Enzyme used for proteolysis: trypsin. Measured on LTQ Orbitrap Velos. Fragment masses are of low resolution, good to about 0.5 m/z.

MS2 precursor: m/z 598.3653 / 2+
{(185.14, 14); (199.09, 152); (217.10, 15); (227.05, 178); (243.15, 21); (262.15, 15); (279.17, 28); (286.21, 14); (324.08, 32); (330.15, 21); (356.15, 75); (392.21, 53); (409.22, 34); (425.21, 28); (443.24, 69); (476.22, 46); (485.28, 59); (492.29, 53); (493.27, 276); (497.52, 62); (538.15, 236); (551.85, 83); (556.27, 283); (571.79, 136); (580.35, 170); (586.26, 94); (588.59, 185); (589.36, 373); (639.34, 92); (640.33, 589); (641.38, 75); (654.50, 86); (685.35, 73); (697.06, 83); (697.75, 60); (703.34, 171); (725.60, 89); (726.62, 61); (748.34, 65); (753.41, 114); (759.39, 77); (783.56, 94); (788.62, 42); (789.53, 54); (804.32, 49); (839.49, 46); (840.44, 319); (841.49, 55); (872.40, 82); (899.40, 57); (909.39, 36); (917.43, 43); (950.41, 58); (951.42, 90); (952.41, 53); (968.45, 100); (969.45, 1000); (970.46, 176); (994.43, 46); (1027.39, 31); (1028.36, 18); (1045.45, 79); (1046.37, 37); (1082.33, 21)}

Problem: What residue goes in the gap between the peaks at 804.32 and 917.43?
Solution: The observed gap, 113.11, agrees with the residue mass of leucine or isoleucine (L/I), 113.08.

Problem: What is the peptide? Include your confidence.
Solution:
#1 LIESLFTIQK(+4.03): 99%

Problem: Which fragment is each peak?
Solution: 969.45 -> y8, 640.33 -> y5, 589.36 -> parent-H2O++, 840.44 -> y7, 556.27 -> b5, 493.27 -> y4, 227.05 -> b2, 970.46 -> y8 M+1, 703.34 -> b6, 199.09 -> a2, 753.41 -> y6, 951.42 -> y8-H2O, 1045.45 -> b9, 356.15 -> b3, 641.38 -> y5 M+1, 685.35 -> b6-H2O, 443.24 -> b4, 485.28 -> y8++, 899.40 -> b8-H2O, 841.49 -> y7 M+1, 392.21 -> y3, 804.32 -> b7, 917.43 -> b8, 1046.37 -> b9 M+1, 425.21 -> b4-H2O, 279.17 -> y2, 262.15 -> y2-NH3

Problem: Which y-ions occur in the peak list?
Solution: y2, y3, y4, y5, y6, y7 and y8.